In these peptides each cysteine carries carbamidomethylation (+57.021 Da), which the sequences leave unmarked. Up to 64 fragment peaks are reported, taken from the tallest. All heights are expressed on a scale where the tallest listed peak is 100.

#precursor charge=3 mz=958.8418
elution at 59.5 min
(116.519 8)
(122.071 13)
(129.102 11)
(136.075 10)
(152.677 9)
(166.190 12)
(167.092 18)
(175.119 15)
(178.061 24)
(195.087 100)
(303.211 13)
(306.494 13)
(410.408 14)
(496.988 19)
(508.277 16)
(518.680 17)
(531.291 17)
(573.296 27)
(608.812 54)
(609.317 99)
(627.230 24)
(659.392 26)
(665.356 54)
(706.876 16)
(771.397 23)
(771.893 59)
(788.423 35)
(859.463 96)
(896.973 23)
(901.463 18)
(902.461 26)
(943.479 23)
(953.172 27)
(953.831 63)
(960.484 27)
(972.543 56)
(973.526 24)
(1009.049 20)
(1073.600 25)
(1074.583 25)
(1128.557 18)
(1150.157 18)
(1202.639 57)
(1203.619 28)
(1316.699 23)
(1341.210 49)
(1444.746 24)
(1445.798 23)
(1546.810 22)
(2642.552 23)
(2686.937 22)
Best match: GHPDRLPLQMALTELETLAEKLNER - 0.99
Calculated monoisotopic mass: 2873.5069 Da
Error: -1.2 ppm
Organism: Homo sapiens
Precursor neutral mass: 2873.504 Da
Stretches of unproven order: G1-H2, P3-M10, E14-L15, E20-K21, L22-E24
Labelled peaks:
(116.519 8) [unknown]
(122.071 13) [unknown]
(129.102 11) [unknown]
(136.075 10) [unknown]
(152.677 9) [unknown]
(166.190 12) [unknown]
(167.092 18) [a2]
(175.119 15) [y1]
(178.061 24) [unknown]
(195.087 100) [b2]
(303.211 13) [unknown]
(306.494 13) [unknown]
(410.408 14) [unknown]
(496.988 19) [unknown]
(508.277 16) [unknown]
(518.680 17) [unknown]
(531.291 17) [y4]
(573.296 27) [b10(2+)]
(608.812 54) [b11(2+)]
(609.317 99) [unknown]
(627.230 24) [unknown]
(659.392 26) [unknown]
(665.356 54) [b12(2+)]
(706.876 16) [b13-18(2+)]
(771.397 23) [y6-17]
(771.893 59) [b14-17(2+)]
(788.423 35) [y6]
(859.463 96) [y7]
(896.973 23) [unknown]
(901.463 18) [b16(2+)]
(902.461 26) [unknown]
(943.479 23) [b17-17(2+)]
(953.172 27) [parent-17(3+)]
(953.831 63) [unknown]
(960.484 27) [unknown]
(972.543 56) [y8]
(973.526 24) [unknown]
(1009.049 20) [unknown]
(1073.600 25) [y9]
(1074.583 25) [unknown]
(1128.557 18) [b10-17]
(1150.157 18) [unknown]
(1202.639 57) [y10]
(1203.619 28) [unknown]
(1316.699 23) [unknown]
(1341.210 49) [unknown]
(1444.746 24) [y12]
(1445.798 23) [unknown]
(1546.810 22) [unknown]
(2642.552 23) [unknown]
(2686.937 22) [unknown]

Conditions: Taxonomy: Homo sapiens. Proteins were digested with trypsin. Fragmentation: HCD.